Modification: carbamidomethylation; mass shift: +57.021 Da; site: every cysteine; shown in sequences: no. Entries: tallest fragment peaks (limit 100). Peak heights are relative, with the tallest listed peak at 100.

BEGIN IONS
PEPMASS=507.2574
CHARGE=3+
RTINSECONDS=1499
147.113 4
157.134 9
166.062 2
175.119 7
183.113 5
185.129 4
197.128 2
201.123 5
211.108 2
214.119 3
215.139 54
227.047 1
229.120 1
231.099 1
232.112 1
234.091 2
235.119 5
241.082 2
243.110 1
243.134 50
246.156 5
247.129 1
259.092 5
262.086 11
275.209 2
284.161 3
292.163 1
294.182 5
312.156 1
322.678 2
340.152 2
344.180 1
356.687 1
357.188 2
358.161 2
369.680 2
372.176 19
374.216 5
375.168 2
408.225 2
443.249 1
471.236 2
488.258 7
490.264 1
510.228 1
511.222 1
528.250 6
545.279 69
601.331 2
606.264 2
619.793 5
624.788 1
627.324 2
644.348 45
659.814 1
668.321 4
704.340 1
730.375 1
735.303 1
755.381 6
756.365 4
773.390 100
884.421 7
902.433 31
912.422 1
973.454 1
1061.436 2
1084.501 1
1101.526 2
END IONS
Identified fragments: y1 (147.113) | y2 (275.209) | y4 (601.331) | y5 (730.375) | y7 (973.454) | y8 (1101.526) | y9^2+ (619.793) | y10^2+ (668.321) | b2 (185.129) | y5-18^2+ (356.687) | y8-17 (1084.501) | y10-17^2+ (659.814) | a2 (157.134)
Match: LAPHQQDEYYKK
Match confidence: 90%
Could also be: none in contention
Modified residues: none
Precursor error: +2.4 ppm
Taxon: Mus musculus
Measured neutral mass: 1518.750 Da
Order not fixed by the main ion series: L1-A2, Q6-D7

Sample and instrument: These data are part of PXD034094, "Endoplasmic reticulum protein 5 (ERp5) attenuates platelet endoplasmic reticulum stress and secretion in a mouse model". Organism(s): Mus musculus. The study asks how loss of the intracellular protein disulphide isomerase ERp5 (Pdia6) affects platelet ER stress and secretion, using mice with a platelet-specific ERp5 knockout (Pf4Cre+/ERp5fl/fl) and wild-type controls. Platelet lysates and thrombin-activated releasates were profiled by label-free proteomics. Conditions of this sample: genotype: wild type; material: platelet releasate; treatment: thrombin 0.5 U/ml; time: 5 min; sex: male. The proteins were cleaved with trypsin. MS/MS on Q Exactive HF, fragmentation by HCD.